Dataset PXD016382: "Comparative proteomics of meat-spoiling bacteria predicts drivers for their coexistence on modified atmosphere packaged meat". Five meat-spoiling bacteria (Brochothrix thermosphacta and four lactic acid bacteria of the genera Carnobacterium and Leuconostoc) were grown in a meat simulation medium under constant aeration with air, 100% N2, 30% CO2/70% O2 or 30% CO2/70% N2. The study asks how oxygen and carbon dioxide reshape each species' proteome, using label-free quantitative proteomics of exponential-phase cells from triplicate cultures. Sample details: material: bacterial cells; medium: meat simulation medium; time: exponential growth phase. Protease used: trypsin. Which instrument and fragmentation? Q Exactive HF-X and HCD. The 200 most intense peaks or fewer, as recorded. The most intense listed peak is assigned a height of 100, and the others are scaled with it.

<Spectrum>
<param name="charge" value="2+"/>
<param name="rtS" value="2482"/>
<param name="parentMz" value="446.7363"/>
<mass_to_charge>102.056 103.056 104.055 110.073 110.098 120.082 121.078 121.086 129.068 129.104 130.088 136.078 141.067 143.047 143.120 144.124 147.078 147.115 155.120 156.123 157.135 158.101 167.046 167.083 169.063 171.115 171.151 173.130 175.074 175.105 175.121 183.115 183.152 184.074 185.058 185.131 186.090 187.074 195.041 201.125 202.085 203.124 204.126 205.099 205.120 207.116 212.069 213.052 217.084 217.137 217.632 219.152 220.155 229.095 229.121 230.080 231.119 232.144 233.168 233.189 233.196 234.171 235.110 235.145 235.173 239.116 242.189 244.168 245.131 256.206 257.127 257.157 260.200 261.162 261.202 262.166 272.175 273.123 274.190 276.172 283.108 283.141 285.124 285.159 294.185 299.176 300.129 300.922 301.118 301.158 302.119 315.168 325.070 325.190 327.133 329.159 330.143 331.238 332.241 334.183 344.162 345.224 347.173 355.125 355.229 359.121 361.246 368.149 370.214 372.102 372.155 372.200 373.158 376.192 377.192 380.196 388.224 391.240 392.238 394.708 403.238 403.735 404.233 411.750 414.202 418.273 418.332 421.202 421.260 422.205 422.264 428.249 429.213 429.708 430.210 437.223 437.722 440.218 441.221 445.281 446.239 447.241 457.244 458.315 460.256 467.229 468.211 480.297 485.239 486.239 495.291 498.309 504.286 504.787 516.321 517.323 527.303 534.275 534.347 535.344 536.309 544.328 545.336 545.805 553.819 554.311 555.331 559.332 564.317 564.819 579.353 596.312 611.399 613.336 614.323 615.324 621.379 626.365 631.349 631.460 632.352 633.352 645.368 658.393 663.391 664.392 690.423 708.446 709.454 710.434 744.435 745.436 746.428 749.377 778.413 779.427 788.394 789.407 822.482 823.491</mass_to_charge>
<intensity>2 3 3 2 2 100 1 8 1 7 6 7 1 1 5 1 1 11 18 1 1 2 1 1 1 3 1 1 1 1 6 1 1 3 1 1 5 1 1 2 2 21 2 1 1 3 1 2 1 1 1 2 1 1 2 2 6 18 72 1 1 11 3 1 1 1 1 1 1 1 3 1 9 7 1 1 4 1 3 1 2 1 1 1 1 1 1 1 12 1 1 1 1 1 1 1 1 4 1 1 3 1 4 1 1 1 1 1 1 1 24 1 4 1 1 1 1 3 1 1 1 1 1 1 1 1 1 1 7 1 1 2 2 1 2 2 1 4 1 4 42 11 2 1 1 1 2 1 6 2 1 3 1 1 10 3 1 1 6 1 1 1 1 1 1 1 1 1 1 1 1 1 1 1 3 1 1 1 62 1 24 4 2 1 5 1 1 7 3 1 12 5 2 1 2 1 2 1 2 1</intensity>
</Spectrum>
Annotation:
175.121: y1
274.190: y2
421.260: y3
534.347: y4
663.391: y5
778.413: y6
230.080: b2
359.121: b3
404.233: y3-NH3
212.069: b2-H2O
213.052: b2-NH3
202.085: a2
102.056: E immonium
120.082: F immonium
121.086: F immonium isotope
422.264: y3 isotope
664.392: y5 isotope
Match: NDELFVR
Chance of being right: 0.99
Modifications: none
Chemical formula: C39H61N11O13
Precursor error: +14.6 ppm
Bonds covered: 6 of 6
Neutral mass: 891.458 Da